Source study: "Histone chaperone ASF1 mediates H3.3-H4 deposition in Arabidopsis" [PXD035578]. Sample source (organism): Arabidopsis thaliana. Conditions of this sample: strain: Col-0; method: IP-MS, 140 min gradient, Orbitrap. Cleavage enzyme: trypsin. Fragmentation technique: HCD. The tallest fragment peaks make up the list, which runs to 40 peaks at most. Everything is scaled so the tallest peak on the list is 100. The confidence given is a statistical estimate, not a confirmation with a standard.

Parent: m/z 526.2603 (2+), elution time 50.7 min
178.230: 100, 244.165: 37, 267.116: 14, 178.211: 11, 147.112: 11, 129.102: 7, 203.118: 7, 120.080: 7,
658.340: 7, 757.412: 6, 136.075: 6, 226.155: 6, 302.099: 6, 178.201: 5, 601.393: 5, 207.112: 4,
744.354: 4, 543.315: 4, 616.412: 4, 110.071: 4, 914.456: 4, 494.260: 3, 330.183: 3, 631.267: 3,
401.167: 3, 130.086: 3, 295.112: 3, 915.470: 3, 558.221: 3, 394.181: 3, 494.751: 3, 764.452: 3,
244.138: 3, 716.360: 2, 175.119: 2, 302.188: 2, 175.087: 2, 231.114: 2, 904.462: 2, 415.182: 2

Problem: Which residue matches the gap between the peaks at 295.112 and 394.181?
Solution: Gap 99.069: valine (V), residue mass 99.068.

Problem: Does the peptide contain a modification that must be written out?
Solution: Modified: yes (oxidation on M1).

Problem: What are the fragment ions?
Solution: 147.112: y1 +K; 244.165: y2 +P; 543.315: y5 +EGL; 658.340: y6 +D; 757.412: y7 +V; 295.112: b2 +M[Oxidation]F; 394.181: b3 +V; 129.102: y1-H2O; 130.086: y1-NH3; 226.155: y2-H2O; 231.114: b2-CH4SO; 330.183: b3-CH4SO; 744.354: b7-CH4SO; 267.116: a2; 494.260: parent-CH4SO++; 302.099: internal DEG; 401.167: internal VDEG; 415.182: internal DEGL; 120.080: immonium F

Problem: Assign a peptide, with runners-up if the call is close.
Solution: M[Oxidation]FVDEGLPK (secure)

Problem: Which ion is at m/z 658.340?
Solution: The ion at m/z 658.340 is y6, corresponding to the last 6 residues (DEGLPK), charge 1+.